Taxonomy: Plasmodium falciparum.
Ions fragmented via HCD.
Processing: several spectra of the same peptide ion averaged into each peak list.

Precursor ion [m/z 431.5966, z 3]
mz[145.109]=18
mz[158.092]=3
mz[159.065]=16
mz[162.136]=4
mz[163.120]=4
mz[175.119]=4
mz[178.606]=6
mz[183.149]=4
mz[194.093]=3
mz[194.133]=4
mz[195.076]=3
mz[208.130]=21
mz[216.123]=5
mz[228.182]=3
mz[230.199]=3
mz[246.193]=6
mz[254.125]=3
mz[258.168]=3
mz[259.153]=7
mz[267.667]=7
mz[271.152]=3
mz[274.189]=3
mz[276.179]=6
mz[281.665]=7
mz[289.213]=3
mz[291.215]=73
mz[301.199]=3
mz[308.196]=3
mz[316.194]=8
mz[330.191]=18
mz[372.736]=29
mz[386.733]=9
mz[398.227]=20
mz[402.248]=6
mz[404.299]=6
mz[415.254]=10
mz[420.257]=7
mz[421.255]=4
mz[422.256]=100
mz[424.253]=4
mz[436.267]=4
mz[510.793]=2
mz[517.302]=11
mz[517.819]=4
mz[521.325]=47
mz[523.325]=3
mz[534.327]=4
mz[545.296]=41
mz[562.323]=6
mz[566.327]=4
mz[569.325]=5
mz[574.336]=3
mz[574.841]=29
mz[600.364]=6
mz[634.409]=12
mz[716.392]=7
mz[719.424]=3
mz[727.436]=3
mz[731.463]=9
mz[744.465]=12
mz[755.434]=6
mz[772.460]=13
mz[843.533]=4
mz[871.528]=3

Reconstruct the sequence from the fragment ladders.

For the precursor at m/z 431.5966 in charge state 3+, the neutral mass is 1291.768 Da.

y ladder, starting at 19.018 for water plus a proton, read from the C-terminus:
y1 291.215: +272.197 = K(+144.10)
y2 422.256: +131.041 = M
y3 521.325: +99.069 = V
y4 634.409: +113.084 = L/I
y5 731.463: +97.054 = P
Gap from the last y ion to MH+: 561.31 = an unread stretch

From a start of one proton (1.007), the b ions read from the N-terminal end:
b1 259.153: +258.146 = N with the terminal +144.10
b2 415.254: +156.101 = R
b3 562.323: +147.069 = F
b5 772.460: +210.137 = possibly L/I + P
b6 871.528: +99.068 = V
Taking water and the last b ion from MH+ leaves 403.24 = possibly K(+144.10) + M

The sequence assigned to this spectrum is [+144.1021]-NRFPLVMK[+144.1021], and its computed mass is 1291.768 Da. The ladders do not distinguish L from I.

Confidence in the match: 0.99
Labelled peaks:
ion	m/z
y1	291.215
y2	422.256
y3	521.325
y4	634.409
y5	731.463
y7(2+)	517.819
b1	259.153
b2	415.254
b2(2+)	208.130
b3	562.323
b3(2+)	281.665
b4(2+)	330.191
b5	772.460
b5(2+)	386.733
b6	871.528
b6(2+)	436.267
y1-17	274.189
b2-17	398.227
b3-17	545.296
b5-17	755.434
a3	534.327
a5	744.465
a6	843.533
tag ion	145.109